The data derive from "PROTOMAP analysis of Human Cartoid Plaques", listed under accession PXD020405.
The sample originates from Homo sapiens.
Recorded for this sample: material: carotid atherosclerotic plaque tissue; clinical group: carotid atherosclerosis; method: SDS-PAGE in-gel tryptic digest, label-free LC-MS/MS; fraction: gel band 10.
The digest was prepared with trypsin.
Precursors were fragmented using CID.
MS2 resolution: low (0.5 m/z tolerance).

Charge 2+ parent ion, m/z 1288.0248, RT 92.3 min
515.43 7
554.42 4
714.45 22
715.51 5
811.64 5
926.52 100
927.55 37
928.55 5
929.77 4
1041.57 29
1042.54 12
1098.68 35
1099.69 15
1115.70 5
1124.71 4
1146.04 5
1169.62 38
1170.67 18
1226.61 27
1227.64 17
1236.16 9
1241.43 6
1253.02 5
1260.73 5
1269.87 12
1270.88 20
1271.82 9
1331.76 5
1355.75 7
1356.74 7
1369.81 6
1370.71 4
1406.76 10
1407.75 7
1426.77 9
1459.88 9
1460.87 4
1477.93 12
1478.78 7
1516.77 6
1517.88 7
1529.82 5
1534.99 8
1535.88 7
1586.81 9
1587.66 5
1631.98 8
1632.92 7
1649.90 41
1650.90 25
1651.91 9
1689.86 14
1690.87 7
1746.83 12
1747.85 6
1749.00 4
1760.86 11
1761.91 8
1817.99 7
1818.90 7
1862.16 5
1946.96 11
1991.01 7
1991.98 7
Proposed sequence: EVVSLTEAC[Carbamidomethyl]C[Carbamidomethyl]AEGAD[Carbamidomethyl]PDC[Carbamidomethyl]YDTR - 30%; alternatively EVVSLTEAC[Carbamidomethyl]C[Carbamidomethyl]AE[Carbamidomethyl]GADPDC[Carbamidomethyl]YDTR - 25%; alternatively EVVSLTE[Carbamidomethyl]AC[Carbamidomethyl]C[Carbamidomethyl]AEGADPDC[Carbamidomethyl]YDTR - 10%
Precursor neutral mass: 2574.035 Da
Peak annotations under the best match:
* 554.42 = y4
* 714.45 = y5
* 926.52 = y7
* 1098.68 = y8
* 1169.62 = y9
* 1226.61 = y10
* 1355.75 = y11
* 1426.77 = y12
* 1586.81 = y13
* 1746.83 = y14
* 1817.99 = y15
* 1946.96 = y16
* 1124.71 = y19 2+
* 1406.76 = b13
* 1477.93 = b14
* 1649.90 = b15
* 1115.70 = y19-H2O 2+
* 811.64 = b8-H2O
* 1331.76 = b12-H2O
* 1459.88 = b14-H2O
* 1631.98 = b15-H2O
* 715.51 = y5 iso1
* 927.55 = y7 iso1
* 1099.69 = y8 iso1
* 1170.67 = y9 iso1
* 1227.64 = y10 iso1
* 1356.74 = y11 iso1
* 1407.75 = b13 iso1
* 1460.87 = b14-H2O iso1
* 1478.78 = b14 iso1
* 1587.66 = y13 iso1
* 1632.92 = b15-H2O iso1
* 1650.90 = b15 iso1
* 1747.85 = y14 iso1
* 1818.90 = y15 iso1